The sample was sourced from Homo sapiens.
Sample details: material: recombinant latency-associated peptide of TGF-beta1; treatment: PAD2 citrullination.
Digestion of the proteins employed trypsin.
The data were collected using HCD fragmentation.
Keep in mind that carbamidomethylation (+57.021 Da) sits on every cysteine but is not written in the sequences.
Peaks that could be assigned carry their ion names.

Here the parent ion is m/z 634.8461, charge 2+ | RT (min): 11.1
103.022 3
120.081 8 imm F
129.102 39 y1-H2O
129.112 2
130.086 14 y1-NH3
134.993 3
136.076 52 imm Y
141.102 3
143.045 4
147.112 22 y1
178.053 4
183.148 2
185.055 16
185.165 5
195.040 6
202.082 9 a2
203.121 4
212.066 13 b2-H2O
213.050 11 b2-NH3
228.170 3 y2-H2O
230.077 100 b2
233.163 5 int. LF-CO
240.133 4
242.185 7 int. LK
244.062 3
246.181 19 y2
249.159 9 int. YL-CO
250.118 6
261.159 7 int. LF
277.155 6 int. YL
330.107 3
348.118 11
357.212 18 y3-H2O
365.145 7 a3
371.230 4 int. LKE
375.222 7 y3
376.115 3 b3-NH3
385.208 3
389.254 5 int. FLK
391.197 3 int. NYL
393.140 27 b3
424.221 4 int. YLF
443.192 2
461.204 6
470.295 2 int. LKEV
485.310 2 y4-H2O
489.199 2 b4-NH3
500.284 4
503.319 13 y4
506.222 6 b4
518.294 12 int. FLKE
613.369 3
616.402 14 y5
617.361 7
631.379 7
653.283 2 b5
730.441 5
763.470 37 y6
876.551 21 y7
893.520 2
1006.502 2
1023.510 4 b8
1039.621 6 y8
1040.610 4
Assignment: DNYLFLKEVK
Reliability: very strong, 99%
PTMs: none | Monoisotopic mass: 1267.6812 Da | Intensity explained: 81% | Protein: Protein-arginine deiminase type-2 (PADI2, Q9Y2J8) | Protein positions: 316-325 | Protein's organism: Homo sapiens